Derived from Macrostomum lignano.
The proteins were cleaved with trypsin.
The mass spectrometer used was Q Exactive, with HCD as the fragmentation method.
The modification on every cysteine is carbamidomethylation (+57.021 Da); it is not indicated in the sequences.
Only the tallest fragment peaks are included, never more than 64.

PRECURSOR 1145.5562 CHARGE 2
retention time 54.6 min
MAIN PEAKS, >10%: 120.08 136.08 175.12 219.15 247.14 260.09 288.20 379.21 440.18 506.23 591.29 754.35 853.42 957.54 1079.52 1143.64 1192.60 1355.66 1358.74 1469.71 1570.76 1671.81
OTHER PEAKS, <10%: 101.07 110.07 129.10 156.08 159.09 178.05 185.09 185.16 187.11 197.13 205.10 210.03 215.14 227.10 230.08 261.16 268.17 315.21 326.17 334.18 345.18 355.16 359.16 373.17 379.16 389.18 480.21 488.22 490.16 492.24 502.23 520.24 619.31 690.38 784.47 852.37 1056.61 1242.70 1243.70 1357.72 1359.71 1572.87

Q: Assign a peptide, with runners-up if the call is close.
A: FVSGDITTNYLPEVYPDGFR
P(correct): 0.99

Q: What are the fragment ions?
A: immonium F 120.08, immonium Y 136.08, y1+ 175.12, VS internal 187.11, IT-H2O internal 197.13, GF internal 205.10, IT internal 215.14, a2+ 219.15, PE internal 227.10, b2+ 247.14, SGD internal 260.09, PEV internal 326.17, b3+ 334.18, VSGD internal 359.16, SGDI internal 373.17, TNY internal 379.16, y3+ 379.21, TTNY internal 480.21, b5-H2O+ 488.22, TNYL internal 492.24, b5+ 506.23, y5+ 591.29, b6+ 619.31, y6+ 754.35, y7+ 853.42, y9+ 1079.52, y10+ 1192.60, y11+ 1355.66, y12+ 1469.71, y13+ 1570.76, y14+ 1671.81